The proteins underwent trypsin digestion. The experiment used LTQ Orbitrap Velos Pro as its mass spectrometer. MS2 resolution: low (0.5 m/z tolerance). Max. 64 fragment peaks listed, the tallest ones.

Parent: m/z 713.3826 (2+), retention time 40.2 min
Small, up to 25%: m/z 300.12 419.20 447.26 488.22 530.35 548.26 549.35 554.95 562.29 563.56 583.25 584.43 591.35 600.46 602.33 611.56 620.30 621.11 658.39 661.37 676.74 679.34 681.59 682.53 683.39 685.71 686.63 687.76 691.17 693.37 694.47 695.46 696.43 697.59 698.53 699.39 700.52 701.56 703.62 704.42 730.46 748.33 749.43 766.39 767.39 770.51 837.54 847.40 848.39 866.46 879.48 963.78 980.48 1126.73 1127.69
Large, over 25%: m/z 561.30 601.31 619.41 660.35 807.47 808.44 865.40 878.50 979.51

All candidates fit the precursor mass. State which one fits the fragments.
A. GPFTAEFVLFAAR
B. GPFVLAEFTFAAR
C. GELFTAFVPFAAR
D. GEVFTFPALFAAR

Selected: C, GELFTAFVPFAAR. Matched b and y ions stand at 1 for A, 0 for B, 13 for C and 2 for D.

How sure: very high
What each peak is:
a4	419.20
b5-H2O	530.35
b5	548.26
b5 iso1	549.35
y5	561.30
y5 iso1	562.29
a6	591.35
b6-H2O	601.31
b6-H2O iso1	602.33
y11-H2O++	611.56
b6	619.41
b6 iso1	620.30
y6	660.35
y6 iso1	661.37
precursor-H2O++	704.42
b7-H2O	748.33
b7-H2O iso1	749.43
b7	766.39
b7 iso1	767.39
y7	807.47
y7 iso1	808.44
b8-H2O	847.40
b8-H2O iso1	848.39
b8	865.40
b8 iso1	866.46
y8	878.50
y8 iso1	879.48
y9	979.51
y9 iso1	980.48
y10	1126.73
y10 iso1	1127.69